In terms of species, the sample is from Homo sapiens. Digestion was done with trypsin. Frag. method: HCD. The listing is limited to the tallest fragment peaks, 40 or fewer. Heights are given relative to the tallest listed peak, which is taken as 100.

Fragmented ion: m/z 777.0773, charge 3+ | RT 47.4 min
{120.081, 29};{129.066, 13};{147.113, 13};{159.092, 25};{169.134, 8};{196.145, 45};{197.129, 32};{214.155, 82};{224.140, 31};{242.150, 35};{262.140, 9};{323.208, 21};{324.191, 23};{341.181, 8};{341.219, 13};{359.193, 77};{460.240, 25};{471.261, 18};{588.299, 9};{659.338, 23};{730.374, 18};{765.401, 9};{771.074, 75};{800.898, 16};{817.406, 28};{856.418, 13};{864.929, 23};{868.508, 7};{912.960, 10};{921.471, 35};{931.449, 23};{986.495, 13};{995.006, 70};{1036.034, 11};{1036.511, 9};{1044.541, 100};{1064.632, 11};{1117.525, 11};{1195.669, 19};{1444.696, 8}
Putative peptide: QIVFLQRPVMWNSAAQTPDK
Certainty: secure, 99%
Alternative assignments: none in contention
Modified residues: none
Elemental formula: C105H165N29O29S
Explained intensity: 93%
Backbone bonds with an ion: 16 of 19
Protein: Raftlin-2 (RFTN2, Q52LD8)
Residues: 393-412
Fragment annotation:
{120.081, 29} <immonium F>;{129.066, 13} <?>;{147.113, 13} <y1>;{159.092, 25} <immonium W>;{169.134, 8} <PV-CO internal>;{196.145, 45} <?>;{197.129, 32} <PV internal>;{214.155, 82} <a2>;{224.140, 31} <b2-H2O>;{242.150, 35} <b2>;{262.140, 9} <y2>;{323.208, 21} <b3-H2O>;{324.191, 23} <b3-NH3>;{341.181, 8} <y3-H2O>;{341.219, 13} <b3>;{359.193, 77} <y3>;{460.240, 25} <y4>;{471.261, 18} <b4-NH3>;{588.299, 9} <y5>;{659.338, 23} <y6>;{730.374, 18} <y7>;{765.401, 9} <?>;{771.074, 75} <p-H2O 3+>;{800.898, 16} <y14 2+>;{817.406, 28} <y8>;{856.418, 13} <y15-NH3 2+>;{864.929, 23} <y15 2+>;{868.508, 7} <b7-NH3>;{912.960, 10} <y16-NH3 2+>;{921.471, 35} <y16 2+>;{931.449, 23} <y9>;{986.495, 13} <y17-NH3 2+>;{995.006, 70} <y17 2+>;{1036.034, 11} <y18-NH3 2+>;{1036.511, 9} <?>;{1044.541, 100} <y18 2+>;{1064.632, 11} <b9-NH3>;{1117.525, 11} <y10>;{1195.669, 19} <b10-NH3>;{1444.696, 8} <y13>